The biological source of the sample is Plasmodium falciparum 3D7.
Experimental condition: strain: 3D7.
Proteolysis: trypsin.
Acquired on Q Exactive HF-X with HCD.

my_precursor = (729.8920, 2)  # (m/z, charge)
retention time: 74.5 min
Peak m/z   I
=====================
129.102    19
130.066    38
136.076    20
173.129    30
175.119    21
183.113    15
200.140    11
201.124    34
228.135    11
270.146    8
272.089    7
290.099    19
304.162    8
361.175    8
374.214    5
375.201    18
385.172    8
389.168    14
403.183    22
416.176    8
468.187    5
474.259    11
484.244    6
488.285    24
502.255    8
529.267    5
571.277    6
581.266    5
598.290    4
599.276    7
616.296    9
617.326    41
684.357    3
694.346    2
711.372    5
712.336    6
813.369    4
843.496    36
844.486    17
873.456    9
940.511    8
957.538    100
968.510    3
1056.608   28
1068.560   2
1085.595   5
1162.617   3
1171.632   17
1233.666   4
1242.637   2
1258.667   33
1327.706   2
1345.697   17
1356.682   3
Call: LSSDVNILELAER (99%)
Calculated mass: 1457.7726 Da; Error: -2.1 ppm; Matched intensity: 76%; Cleavages seen: 11 of 12; Protein: Vesicle-fusing ATPase (PF3D7_0303000, O77313); Neutral mass: 1457.769 Da; Residues whose order the peaks leave open: none
Fragment matches:
a2	173.129
y1	175.119
b2-H2O	183.113
int. NI-CO	200.140
b2	201.124
int. NI	228.135
b3-H2O	270.146
int. SSD-H2O	272.089
int. SSD	290.099
y2	304.162
y3	375.201
b4-H2O	385.172
int. SSDV	389.168
b4	403.183
int. SDVN	416.176
a5	474.259
b5-H2O	484.244
y4	488.285
b5	502.255
b6-H2O	598.290
b6	616.296
y5	617.326
b7-H2O	711.372
y7	843.496
y8-NH3	940.511
y8	957.538
y9	1056.608
y10	1171.632
y11	1258.667
y12	1345.697